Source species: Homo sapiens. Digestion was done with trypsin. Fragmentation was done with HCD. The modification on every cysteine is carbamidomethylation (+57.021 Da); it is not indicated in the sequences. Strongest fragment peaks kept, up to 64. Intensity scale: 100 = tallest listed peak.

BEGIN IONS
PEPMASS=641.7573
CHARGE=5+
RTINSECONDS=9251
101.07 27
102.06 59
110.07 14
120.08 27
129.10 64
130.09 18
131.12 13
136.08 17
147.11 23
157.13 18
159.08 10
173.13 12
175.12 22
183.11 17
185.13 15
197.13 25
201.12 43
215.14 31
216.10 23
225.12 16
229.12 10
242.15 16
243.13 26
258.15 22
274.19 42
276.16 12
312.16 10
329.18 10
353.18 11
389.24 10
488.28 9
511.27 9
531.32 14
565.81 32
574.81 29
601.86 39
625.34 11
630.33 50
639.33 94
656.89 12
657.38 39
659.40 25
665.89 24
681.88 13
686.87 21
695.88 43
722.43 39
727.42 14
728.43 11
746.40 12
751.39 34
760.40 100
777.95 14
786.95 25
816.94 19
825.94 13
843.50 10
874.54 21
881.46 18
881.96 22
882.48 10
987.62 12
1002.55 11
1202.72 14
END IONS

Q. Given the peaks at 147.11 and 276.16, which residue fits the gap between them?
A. The peaks are 129.05 apart, matching glutamate (E) with residue mass 129.04.

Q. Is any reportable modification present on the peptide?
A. The answer is no.

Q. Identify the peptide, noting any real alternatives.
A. EVTQLRHGVQELEIELQSQLSKKAALEK [99%]

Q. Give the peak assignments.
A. {"101.07": "imm. Q", "102.06": "a1", "110.07": "imm. H", "129.10": "y1-H2O", "130.09": "y1-NH3", "147.11": "y1", "157.13": "AL-CO internal", "185.13": "AL internal", "201.12": "a2", "215.14": "EL-CO internal", "216.10": "QS internal", "225.12": "EL-H2O internal", "229.12": "b2", "242.15": "QL internal", "243.13": "EL internal", "258.15": "y2-H2O", "276.16": "y2", "312.16": "b3-H2O", "329.18": "VTQ internal", "389.24": "y3", "531.32": "y5", "565.81": "b10-H2O++", "574.81": "b10++", "601.86": "y11++", "630.33": "b11-H2O++", "639.33": "b11++", "656.89": "y12-H2O++", "657.38": "y12-NH3++", "659.40": "y6", "665.89": "y12++", "686.87": "b12-H2O++", "695.88": "b12++", "722.43": "y13++", "727.42": "b6", "751.39": "b13-H2O++", "760.40": "b13++", "777.95": "y14-H2O++", "786.95": "y14++", "816.94": "b14++", "843.50": "y15++", "874.54": "y8", "881.46": "b15++", "881.96": "b15++ M+1", "987.62": "y9", "1002.55": "b9-H2O", "1202.72": "y11"}

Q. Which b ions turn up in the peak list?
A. b2, b6, b10, b11, b12, b13, b14 and b15.